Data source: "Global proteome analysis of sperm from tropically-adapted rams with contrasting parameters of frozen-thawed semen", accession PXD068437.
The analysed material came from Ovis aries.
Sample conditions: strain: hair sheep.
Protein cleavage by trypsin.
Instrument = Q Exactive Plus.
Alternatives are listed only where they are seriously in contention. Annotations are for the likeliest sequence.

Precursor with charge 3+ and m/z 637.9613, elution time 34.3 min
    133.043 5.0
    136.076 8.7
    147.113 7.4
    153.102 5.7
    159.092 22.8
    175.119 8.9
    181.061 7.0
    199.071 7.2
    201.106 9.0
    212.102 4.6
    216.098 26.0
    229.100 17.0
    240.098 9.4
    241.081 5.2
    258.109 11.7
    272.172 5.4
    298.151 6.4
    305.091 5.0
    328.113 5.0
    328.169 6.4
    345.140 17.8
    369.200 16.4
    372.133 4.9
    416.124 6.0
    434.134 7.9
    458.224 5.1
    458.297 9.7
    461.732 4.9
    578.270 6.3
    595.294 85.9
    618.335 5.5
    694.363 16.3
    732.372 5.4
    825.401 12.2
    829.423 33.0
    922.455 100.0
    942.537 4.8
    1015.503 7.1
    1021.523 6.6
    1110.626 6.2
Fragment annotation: 175.119 [y1]; 369.200 [y3]; 595.294 [y5]; 298.151 [y5++]; 694.363 [y6]; 825.401 [y7]; 922.455 [y8]; 461.732 [y8++]; 1021.523 [y9]; 216.098 [b2]; 345.140 [b3]; 458.224 [b4]; 578.270 [y5-NH3]; 199.071 [b2-NH3]; 328.113 [b3-NH3]; 201.106 [internal PM-CO]; 229.100 [internal PM]; 305.091 [internal C[+57.0215]GS]; 328.169 [internal VPM]; 434.134 [internal C[+57.0215]GSE]; 133.043 [Imm-C(cam)]
Best candidate: SQELC[+57.0215]GSEVPMVPEHGR
Assignment confidence: 99%
Close rivals: nothing close
Formula: C78H126N24O28S2; Monoisotopic mass: 1910.8615 Da; Share of listed intensity explained: 69%; Backbone bonds with an ion: 10 of 16; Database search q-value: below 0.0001; Neutral mass: 1910.862 Da; Residues the ladder does not order: S1-Q2, C5-E8, P13-E14, H15-G16
Further peaks fit a co-eluting peptide: EQWPNC[+57.0215]PTIK (2+, m/z 636.81): 147.113 [y1]; 258.109 [b2]; 458.297 [y4]; 732.372 [y6]; 829.423 [y7]; 1015.503 [y8]